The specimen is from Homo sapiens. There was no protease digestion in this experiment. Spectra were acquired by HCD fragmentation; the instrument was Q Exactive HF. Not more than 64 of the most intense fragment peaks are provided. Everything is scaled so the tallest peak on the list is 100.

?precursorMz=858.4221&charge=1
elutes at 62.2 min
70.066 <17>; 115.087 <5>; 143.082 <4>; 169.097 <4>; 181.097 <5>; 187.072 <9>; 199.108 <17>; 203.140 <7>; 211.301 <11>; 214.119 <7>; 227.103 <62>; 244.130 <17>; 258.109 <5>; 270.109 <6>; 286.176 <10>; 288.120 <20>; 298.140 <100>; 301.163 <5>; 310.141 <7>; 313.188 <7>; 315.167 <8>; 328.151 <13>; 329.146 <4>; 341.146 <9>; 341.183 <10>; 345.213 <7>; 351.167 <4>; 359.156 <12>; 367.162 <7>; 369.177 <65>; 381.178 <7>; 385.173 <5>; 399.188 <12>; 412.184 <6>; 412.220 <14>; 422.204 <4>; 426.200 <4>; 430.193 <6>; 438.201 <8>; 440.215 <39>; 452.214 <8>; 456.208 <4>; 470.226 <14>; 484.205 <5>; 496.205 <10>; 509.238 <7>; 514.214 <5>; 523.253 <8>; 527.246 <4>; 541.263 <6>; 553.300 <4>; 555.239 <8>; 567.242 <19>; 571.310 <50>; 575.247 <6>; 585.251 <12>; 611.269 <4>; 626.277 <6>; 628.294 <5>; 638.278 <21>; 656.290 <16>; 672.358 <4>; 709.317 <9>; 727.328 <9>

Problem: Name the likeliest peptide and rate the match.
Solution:
1. GETPEAAAL - 99%

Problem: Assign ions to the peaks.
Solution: 70.066 imm P | 187.072 b2 | 203.140 y2 | 214.119 int. AAA | 288.120 b3 | 298.140 int. PEA | 310.141 int. ETP-H2O | 328.151 int. ETP | 345.213 y4 | 367.162 b4-H2O | 369.177 int. PEAA | 385.173 b4 | 399.188 int. TPEA | 440.215 int. PEAAA | 496.205 b5-H2O | 514.214 b5 | 553.300 y6-H2O | 567.242 b6-H2O | 571.310 y6 | 585.251 b6 | 628.294 a7 | 638.278 b7-H2O | 656.290 b7 | 672.358 y7 | 709.317 b8-H2O | 727.328 b8